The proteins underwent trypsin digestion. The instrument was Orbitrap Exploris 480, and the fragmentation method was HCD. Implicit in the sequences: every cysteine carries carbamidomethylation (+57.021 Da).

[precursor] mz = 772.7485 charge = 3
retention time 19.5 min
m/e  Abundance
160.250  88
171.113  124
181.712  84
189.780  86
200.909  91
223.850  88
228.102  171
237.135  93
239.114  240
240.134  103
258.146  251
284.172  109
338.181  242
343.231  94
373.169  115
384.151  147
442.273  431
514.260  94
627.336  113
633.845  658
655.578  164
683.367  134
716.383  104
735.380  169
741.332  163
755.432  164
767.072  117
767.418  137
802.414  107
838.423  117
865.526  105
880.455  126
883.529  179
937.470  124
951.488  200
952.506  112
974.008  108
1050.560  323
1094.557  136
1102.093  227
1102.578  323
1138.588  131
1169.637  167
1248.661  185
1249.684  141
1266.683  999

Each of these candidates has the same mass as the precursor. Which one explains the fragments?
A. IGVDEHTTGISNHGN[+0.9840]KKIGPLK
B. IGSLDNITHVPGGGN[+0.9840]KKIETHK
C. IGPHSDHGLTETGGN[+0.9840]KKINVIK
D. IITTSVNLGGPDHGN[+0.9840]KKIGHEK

Candidate B.

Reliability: 0.95
Fragment ions:
y2 284.172
y4 514.260
y5 627.336
y6 755.432
y7 883.529
y7++ 442.273
y11 1169.637
y12 1266.683
y12++ 633.845
y13++ 683.367
y21++ 1102.093
b2 171.113
b3 258.146
b9 951.488
b10 1050.560
y7-H2O 865.526
y12-H2O 1248.661
b3-H2O 240.134
precursor-NH3+++ 767.072
internal HV 237.135
internal TH 239.114
internal THV 338.181
internal PGGGN[+0.9840] 384.151